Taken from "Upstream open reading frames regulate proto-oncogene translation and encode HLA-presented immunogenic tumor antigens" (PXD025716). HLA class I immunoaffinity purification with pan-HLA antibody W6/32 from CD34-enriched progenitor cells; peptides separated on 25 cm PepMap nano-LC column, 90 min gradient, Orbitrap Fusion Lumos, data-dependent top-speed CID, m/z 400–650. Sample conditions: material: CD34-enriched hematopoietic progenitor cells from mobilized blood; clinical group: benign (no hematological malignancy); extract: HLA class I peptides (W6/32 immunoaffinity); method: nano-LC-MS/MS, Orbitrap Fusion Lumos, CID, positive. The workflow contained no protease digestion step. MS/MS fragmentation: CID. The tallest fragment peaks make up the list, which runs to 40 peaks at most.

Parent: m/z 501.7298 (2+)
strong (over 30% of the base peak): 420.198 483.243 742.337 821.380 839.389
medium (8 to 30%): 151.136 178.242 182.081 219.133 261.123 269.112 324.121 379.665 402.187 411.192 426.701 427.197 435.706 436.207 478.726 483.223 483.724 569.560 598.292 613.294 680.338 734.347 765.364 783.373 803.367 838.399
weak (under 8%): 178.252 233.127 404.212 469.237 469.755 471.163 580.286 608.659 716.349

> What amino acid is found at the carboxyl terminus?
Y (tyrosine).

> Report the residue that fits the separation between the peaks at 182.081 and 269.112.
For a gap of 87.031, the match is serine (S), with residue mass 87.032.

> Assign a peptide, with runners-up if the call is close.
YPERSTSY
Reliability: secure

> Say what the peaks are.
{"182.081": "y1", "269.112": "y2", "613.294": "y5", "742.337": "y6", "839.389": "y7", "420.198": "y7(2+)", "261.123": "b2", "734.347": "b6", "821.380": "b7", "411.192": "b7(2+)", "803.367": "b7-H2O", "402.187": "b7-H2O(2+)", "233.127": "a2"}

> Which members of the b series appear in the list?
b2, b6 and b7.

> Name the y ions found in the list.
y1, y2, y5, y6 and y7.

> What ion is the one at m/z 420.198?
The ion observed at m/z 420.198 is y7(2+). It represents the last 7 residues (PERSTSY), charge 2+.

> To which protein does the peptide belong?
Serine/arginine-rich splicing factor 9 (SRSF9, Q13242), residues 183 to 190.